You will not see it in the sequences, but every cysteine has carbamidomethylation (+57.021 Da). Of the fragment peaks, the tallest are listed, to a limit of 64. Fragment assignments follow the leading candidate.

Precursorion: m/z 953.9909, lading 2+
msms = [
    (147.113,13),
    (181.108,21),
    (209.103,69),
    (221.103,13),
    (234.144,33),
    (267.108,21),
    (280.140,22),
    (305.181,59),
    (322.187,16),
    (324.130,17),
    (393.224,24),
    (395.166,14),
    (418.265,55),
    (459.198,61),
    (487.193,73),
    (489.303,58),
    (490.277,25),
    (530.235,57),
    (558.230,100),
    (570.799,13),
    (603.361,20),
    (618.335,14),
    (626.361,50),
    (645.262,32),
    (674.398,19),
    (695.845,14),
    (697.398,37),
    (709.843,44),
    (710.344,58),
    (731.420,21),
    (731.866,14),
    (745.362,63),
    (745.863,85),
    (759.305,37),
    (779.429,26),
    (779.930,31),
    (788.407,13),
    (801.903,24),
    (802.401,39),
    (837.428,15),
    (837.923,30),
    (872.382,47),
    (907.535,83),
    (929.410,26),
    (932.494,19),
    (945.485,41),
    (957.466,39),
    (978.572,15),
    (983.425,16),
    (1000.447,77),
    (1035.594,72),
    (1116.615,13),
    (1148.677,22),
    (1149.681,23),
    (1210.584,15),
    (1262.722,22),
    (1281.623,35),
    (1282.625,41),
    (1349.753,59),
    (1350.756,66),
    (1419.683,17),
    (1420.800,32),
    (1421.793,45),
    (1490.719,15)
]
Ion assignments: y1 at 147.113 | y2 at 234.144 | y3 at 305.181 | y4 at 418.265 | y5 at 489.303 | y6 at 626.361 | y7 at 697.398 | y9 at 907.535 | y10 at 978.572 | y11 at 1035.594 | y12 at 1148.677 | y13 at 1262.722 | y14 at 1349.753 | y15 at 1420.800 | y16++ at 779.429 | b4 at 487.193 | b5 at 558.230 | b6 at 645.262 | b7 at 759.305 | b8 at 872.382 | b9 at 929.410 | b10 at 1000.447 | b12 at 1210.584 | b13 at 1281.623 | b14++ at 709.843 | b15++ at 745.362 | b16++ at 801.903 | b17++ at 837.428 | b10-NH3 at 983.425 | a4 at 459.198 | a5 at 530.235 | precursor-NH3++ at 945.485 | int. HA-CO at 181.108 | int. HA at 209.103 | int. EH at 267.108 | int. AHA at 280.140 | int. IAH at 322.187 | int. GEH at 324.130 | int. IAHA at 393.224 | int. GEHA at 395.166 | int. PIAHA at 490.277 | int. PIAHAI at 603.361 | b14++ isotope at 710.344 | b15++ isotope at 745.863 | y16++ isotope at 779.930 | b16++ isotope at 802.401 | b17++ isotope at 837.923 | y12 isotope at 1149.681 | b13 isotope at 1282.625 | y14 isotope at 1350.756 | y15 isotope at 1421.793
Ranking:
  YGEHASNLGAPIAHAIASK (99%)
Molecular formula: C84H131N25O26; Calculated monoisotopic mass: 1905.9697 Da; Mass error: -1.3 ppm; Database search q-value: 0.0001; Protein: Probable butyrate kinase (buk, B5Y8N2); Neutral mass: 1905.967 Da

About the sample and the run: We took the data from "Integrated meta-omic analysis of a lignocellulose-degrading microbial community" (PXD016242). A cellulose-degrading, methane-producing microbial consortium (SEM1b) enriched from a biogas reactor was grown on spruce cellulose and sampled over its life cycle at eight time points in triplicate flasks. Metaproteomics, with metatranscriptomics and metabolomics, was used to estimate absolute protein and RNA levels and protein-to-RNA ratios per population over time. Protease used: trypsin. Recorded with HCD fragmentation (instrument: Q Exactive).